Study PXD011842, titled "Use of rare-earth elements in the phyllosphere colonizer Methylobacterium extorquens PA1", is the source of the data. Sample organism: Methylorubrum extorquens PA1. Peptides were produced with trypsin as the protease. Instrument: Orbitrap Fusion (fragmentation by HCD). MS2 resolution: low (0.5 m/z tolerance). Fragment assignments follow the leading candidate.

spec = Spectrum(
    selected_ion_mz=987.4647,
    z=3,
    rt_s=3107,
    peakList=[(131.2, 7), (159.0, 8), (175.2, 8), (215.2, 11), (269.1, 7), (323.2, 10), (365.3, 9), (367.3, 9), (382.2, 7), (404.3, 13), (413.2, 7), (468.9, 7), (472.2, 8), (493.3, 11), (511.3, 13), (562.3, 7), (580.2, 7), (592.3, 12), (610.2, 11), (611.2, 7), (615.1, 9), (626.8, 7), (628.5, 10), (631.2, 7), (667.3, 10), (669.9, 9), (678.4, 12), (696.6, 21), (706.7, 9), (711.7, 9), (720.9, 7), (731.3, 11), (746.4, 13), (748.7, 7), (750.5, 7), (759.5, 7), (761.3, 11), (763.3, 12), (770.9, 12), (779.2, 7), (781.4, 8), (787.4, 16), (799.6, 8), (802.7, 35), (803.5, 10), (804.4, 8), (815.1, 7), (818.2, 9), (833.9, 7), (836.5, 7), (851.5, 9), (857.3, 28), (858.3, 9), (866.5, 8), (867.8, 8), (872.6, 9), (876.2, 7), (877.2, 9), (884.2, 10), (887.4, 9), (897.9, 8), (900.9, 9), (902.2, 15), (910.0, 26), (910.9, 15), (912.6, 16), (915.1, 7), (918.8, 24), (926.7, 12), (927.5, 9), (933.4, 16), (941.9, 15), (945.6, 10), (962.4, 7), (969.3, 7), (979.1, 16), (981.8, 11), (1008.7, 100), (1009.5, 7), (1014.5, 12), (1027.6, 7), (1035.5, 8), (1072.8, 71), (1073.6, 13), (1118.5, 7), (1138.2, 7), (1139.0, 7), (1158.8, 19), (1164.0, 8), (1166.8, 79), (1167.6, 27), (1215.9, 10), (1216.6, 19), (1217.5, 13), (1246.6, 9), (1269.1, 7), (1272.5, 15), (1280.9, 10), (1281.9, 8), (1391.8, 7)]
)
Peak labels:
175.2,y1
215.2,a2 or y2-NH3
404.3,y4
511.3,b5-H2O
610.2,b6-H2O
667.3,b7-H2O or y19-H2O³⁺
669.9,b14-H2O²⁺
759.5,y22³⁺
787.4,y8
802.7,y15²⁺
866.5,b17²⁺
981.8,precursor-H2O³⁺
1008.7,y19²⁺
1014.5,b20-H2O²⁺
1072.8,y21²⁺
1166.8,y23²⁺
1216.6,y24²⁺
1280.9,y25²⁺
Potential peptides:
1. ELGTQVGMGAPVSEPDYGQQ[Deamidated]KGPNDTAGR | 0.45
2. ELGTQVGMGAPVSEPDYGQ[Deamidated]QKGPNDTAGR | 0.30
3. ELGTQVGMGAPVSEPDYGQQKGPNDTAGR picked at isotope +1 | 0.10
4. ELGTQVGMGAPVSEPDYGQQKGPN[Deamidated]DTAGR | 0.05
Source protein: Uncharacterized protein (KEC54_21510, A0AAX3WC83)
Position in protein: 40-68
Species: Methylorubrum extorquens
Measured neutral mass: 2959.372 Da